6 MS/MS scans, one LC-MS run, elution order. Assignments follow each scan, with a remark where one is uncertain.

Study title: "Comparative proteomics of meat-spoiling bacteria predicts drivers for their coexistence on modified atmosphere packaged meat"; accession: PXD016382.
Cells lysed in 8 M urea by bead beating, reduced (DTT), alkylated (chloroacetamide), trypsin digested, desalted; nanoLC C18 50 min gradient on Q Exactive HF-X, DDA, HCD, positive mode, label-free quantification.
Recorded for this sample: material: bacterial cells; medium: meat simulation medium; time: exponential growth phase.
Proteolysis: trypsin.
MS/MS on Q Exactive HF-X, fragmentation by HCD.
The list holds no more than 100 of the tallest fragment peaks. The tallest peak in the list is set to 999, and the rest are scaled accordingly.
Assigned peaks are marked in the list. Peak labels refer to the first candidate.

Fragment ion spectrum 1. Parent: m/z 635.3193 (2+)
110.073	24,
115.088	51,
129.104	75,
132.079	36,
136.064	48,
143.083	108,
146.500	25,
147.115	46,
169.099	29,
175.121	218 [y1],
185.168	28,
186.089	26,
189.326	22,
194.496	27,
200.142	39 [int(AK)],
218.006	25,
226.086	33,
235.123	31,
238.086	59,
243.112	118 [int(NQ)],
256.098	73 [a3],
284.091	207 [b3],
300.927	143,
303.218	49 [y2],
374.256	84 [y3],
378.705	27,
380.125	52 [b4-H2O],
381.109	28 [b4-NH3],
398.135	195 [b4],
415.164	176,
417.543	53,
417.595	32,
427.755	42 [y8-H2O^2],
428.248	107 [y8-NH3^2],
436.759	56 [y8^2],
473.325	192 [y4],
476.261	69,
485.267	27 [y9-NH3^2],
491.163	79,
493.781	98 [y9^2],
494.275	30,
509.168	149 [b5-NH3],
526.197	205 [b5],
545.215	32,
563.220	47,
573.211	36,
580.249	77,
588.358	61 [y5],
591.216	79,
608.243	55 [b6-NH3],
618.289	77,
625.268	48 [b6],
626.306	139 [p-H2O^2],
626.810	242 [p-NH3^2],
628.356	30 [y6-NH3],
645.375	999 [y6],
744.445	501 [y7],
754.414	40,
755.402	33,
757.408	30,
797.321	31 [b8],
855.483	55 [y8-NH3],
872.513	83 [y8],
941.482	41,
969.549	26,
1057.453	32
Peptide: N[Ammonia-loss]GENQVGDVAKR (likely, 70%) / something else (unlikely, 30%)
Precursor neutral mass: 1268.624 Da

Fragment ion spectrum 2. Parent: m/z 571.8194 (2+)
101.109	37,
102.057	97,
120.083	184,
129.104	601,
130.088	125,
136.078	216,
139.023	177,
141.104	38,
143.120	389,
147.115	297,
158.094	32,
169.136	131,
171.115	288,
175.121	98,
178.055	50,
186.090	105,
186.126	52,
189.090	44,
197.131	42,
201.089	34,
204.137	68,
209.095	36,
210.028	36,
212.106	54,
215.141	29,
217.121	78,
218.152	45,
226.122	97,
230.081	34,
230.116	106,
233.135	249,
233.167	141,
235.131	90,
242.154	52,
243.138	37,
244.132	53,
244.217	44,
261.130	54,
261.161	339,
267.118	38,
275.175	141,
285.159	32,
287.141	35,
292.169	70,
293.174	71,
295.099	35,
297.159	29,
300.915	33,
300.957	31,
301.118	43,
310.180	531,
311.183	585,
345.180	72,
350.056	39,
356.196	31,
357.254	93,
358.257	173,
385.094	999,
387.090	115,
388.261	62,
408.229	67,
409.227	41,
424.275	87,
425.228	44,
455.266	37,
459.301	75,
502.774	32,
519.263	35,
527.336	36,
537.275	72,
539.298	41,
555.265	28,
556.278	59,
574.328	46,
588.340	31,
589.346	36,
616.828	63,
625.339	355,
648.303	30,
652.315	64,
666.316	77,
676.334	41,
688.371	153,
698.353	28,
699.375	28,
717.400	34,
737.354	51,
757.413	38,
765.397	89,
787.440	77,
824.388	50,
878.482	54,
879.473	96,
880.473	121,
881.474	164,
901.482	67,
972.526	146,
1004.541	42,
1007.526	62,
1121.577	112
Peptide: unknown
Precursor neutral mass: 1141.624 Da

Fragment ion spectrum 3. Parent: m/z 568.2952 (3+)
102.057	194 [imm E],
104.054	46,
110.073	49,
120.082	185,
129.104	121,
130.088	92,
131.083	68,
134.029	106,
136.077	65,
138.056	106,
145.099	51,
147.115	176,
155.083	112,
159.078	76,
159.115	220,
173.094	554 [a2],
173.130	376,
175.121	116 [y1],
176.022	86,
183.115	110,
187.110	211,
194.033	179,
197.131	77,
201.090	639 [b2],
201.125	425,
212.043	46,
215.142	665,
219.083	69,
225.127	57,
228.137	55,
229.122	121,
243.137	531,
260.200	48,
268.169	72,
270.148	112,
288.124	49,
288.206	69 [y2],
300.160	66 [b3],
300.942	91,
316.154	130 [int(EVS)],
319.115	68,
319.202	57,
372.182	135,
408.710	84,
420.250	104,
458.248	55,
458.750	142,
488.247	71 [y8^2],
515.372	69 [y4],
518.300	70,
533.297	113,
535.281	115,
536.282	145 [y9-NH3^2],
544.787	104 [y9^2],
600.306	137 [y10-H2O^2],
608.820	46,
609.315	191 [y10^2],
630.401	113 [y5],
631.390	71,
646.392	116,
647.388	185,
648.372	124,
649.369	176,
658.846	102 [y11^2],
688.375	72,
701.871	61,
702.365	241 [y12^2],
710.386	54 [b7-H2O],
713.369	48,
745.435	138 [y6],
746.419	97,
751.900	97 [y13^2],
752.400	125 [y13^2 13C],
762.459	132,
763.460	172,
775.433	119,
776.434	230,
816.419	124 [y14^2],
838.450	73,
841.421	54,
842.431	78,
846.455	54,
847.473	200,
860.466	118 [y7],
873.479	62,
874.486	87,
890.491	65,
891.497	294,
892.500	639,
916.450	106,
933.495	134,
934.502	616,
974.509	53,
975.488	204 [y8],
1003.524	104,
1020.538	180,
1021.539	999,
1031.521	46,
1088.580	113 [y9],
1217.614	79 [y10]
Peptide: AEVSVELDDN[Deamidated]DKVIR (confident, 98%)
PTMs: deamidation on N10 | Precursor mass error: +12.7 ppm | Precursor neutral mass: 1701.864 Da

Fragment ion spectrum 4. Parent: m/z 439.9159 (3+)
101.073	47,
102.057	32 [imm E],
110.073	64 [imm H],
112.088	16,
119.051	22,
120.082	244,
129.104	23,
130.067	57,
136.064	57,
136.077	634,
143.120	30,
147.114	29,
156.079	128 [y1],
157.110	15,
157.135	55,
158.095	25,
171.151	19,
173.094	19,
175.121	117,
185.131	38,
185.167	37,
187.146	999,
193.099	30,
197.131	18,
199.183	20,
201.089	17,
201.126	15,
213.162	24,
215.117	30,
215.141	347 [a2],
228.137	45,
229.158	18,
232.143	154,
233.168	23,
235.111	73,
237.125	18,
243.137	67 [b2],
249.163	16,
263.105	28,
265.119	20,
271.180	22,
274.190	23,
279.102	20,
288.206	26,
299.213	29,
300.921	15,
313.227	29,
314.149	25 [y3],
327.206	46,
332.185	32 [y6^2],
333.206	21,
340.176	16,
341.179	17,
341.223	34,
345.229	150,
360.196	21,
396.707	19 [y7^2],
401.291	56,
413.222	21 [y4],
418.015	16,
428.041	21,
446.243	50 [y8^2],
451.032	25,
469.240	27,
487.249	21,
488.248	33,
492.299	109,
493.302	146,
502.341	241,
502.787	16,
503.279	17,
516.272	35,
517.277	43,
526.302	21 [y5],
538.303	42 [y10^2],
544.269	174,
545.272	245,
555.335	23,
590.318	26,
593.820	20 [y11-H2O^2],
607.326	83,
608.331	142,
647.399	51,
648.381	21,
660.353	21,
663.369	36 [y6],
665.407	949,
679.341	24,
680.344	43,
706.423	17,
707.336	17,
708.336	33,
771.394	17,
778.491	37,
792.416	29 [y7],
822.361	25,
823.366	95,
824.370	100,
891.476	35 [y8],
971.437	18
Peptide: LEAIVEHLVSAH (probable, 90%)
PTMs: none | Precursor mass error: +12.9 ppm | Precursor neutral mass: 1316.726 Da

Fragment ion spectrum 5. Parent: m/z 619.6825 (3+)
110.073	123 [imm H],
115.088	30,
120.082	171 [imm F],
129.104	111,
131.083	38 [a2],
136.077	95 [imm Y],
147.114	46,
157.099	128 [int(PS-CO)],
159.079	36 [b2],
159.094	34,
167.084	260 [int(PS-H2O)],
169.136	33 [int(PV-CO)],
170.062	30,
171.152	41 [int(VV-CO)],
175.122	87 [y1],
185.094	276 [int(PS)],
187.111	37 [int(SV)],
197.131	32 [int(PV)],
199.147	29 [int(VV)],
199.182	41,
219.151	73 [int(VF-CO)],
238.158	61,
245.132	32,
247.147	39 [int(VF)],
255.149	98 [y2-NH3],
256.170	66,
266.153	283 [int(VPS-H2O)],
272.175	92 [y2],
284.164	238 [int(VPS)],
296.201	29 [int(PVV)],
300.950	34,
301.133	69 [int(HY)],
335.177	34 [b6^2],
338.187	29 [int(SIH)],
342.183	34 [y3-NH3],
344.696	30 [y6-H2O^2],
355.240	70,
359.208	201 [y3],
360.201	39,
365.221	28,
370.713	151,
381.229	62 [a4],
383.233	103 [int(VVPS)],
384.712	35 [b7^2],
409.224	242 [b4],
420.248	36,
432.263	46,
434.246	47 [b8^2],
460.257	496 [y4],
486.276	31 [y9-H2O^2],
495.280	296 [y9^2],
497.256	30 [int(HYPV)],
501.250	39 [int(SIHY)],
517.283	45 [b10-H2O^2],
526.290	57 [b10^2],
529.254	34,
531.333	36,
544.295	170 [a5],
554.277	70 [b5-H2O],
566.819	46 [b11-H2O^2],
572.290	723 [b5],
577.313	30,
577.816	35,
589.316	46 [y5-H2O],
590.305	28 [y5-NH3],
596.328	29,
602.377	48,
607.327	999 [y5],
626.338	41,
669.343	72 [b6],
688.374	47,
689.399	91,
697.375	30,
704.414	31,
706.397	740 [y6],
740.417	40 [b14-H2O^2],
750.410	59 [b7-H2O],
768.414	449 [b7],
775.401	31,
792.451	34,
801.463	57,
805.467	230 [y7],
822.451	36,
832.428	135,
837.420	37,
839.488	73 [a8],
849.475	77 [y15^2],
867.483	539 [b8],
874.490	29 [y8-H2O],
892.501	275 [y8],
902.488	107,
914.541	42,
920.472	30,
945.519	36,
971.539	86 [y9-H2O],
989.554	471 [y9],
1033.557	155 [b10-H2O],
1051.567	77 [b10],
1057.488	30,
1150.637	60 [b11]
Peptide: ASIHYPVVPSVVFTSPR picked at isotope +1 (confident, 99%)
PTMs: none | Precursor neutral mass: 1856.026 Da (M+1 peak)

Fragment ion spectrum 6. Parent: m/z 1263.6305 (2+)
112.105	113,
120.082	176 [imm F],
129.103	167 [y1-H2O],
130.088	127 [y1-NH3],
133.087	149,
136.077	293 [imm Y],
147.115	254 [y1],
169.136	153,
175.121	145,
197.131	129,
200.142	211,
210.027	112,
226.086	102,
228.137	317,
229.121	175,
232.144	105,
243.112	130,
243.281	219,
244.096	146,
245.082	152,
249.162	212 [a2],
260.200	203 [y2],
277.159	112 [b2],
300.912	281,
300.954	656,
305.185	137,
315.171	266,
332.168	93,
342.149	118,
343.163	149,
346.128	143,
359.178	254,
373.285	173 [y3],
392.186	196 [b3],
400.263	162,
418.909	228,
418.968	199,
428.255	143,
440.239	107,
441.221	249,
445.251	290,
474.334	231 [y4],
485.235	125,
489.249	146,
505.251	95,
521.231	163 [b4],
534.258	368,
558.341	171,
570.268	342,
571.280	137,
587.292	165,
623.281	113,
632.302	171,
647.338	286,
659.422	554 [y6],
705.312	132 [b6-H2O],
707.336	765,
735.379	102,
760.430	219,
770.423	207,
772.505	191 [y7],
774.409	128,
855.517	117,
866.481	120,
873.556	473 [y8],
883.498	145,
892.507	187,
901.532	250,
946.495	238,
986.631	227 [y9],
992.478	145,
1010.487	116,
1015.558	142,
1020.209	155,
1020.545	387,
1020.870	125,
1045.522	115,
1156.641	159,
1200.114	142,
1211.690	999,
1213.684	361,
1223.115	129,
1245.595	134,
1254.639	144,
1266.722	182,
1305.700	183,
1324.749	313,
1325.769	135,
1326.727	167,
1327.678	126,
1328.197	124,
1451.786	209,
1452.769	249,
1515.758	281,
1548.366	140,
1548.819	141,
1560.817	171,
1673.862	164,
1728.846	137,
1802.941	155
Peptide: YLDETTENFM[Oxidation]DYLTLGQTLLK picked at isotope +2 (possible, 55%) / YLDETTEN[Deamidated]FM[Oxidation]DYLTLGQTLLK picked at isotope +1 (possible, 40%)
Either deamidation, or the instrument picked a heavier isotope.
Precursor neutral mass: 2525.246 Da (M+2 peak)